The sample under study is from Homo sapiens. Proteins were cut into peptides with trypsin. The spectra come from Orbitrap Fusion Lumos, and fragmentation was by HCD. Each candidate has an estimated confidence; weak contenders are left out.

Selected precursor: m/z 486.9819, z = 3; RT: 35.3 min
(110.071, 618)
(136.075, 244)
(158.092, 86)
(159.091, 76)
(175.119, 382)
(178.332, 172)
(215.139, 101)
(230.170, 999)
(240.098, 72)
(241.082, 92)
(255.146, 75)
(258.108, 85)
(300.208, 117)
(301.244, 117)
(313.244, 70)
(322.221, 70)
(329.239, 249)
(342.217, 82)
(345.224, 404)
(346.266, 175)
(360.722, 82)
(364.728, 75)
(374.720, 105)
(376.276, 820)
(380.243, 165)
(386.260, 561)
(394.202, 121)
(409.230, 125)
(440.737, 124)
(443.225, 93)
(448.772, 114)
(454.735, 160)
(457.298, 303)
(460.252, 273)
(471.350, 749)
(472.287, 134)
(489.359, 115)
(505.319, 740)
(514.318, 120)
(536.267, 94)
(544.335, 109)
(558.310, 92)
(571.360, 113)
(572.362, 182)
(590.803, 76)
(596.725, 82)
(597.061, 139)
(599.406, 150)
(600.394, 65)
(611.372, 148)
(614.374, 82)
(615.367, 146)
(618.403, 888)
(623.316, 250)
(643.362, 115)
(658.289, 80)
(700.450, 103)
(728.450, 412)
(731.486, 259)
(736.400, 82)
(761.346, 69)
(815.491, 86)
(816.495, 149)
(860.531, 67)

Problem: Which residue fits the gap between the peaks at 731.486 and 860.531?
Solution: The gap comes to 129.045. The residue that fits is glutamate (E), residue mass 129.043.

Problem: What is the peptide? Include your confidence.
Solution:
* LK[TMT6plex]QEILEK[TMT6plex] [very strong]

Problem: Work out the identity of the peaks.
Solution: cleaved tag (230.17), b_3^2 (300.21), b_4^2 (364.73), y_1 (376.28), b_2 (471.35), y_2 (505.32), b_3 (599.41), y_3-H2O (600.39), internal-K[TMT6plex]QE (615.37), y_3 (618.40), b_4 (728.45), y_4 (731.49), y_5 (860.53)

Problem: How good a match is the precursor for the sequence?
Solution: The computed m/z is 486.9814; the error is therefore +1.1 ppm.

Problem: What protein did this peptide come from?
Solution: FK506-binding protein 15 (FKBP15, Q5T1M5), residues 577 to 584.